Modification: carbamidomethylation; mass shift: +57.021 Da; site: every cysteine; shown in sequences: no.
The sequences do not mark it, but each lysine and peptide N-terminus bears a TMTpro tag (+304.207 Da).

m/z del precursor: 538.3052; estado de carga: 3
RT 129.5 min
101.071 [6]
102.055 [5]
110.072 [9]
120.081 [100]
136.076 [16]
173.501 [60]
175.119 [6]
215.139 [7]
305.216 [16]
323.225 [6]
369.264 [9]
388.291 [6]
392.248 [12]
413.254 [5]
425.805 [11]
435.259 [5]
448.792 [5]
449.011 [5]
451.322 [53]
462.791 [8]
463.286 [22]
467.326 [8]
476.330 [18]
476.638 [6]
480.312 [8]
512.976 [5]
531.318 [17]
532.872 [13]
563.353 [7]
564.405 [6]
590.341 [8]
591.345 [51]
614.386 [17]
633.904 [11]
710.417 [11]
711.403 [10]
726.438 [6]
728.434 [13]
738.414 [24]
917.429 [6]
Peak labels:
y1: 451.322
y2: 614.386
y3: 728.434
b1: 392.248
b2: 463.286
b3: 591.345
b4: 738.414
y3-H2O: 710.417
y3-NH3: 711.403
a3: 563.353
Imm-Q: 101.071
Imm-F: 120.081
Imm-Y: 136.076
tag ion: 305.216
Top candidate: SAQFFNYK
Est. probability: 99%
PTMs: only the fixed ones
Molecular formula: C64[13C]14H115N13[15N]4O19
Calculated mass: 1611.8906 Da
Order not fixed by the main ion series: none

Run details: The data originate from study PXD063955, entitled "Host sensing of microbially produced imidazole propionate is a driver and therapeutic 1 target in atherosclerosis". In terms of species, the sample is from Mus musculus. Protease for the digest: trypsin. Data were collected with HCD fragmentation on Orbitrap Fusion.